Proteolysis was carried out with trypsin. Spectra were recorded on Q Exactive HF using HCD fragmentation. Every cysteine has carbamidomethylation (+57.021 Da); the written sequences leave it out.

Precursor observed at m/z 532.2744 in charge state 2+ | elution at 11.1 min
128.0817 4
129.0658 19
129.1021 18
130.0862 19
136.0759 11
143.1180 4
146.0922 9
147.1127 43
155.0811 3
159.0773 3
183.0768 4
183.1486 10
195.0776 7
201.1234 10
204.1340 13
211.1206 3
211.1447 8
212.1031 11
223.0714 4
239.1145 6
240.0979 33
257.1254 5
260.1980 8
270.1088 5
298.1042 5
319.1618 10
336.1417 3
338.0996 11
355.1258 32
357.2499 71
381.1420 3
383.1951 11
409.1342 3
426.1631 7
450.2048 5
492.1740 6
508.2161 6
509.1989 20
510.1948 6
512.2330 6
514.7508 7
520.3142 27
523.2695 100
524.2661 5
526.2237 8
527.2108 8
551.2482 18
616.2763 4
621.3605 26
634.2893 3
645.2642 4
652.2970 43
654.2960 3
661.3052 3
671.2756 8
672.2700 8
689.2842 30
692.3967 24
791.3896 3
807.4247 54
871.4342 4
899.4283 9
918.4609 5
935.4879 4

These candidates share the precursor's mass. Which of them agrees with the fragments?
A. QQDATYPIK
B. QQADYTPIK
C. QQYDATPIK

Choose A, QQDATYPIK. Matched b and y ions: 9 for A, 7 for B and 6 for C.

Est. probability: 99%
Labelled peaks: y1-H2O at 129.1021 | y1-NH3 at 130.0862 | imm(Y) at 136.0759 | y1 at 147.1127 | internal PI-CO at 183.1486 | internal PI at 211.1447 | b2-H2O at 239.1145 | b2-NH3 at 240.0979 | b2 at 257.1254 | y2 at 260.1980 | b3-NH3 at 355.1258 | y3 at 357.2499 | b4-NH3 at 426.1631 | y4 at 520.3142 | precursor-H2O^2+ at 523.2695 | b5-H2O at 526.2237 | b5-NH3 at 527.2108 | y5 at 621.3605 | b6-H2O at 689.2842 | y6 at 692.3967 | y7 at 807.4247 | b8-H2O at 899.4283 | y8-NH3 at 918.4609 | y8 at 935.4879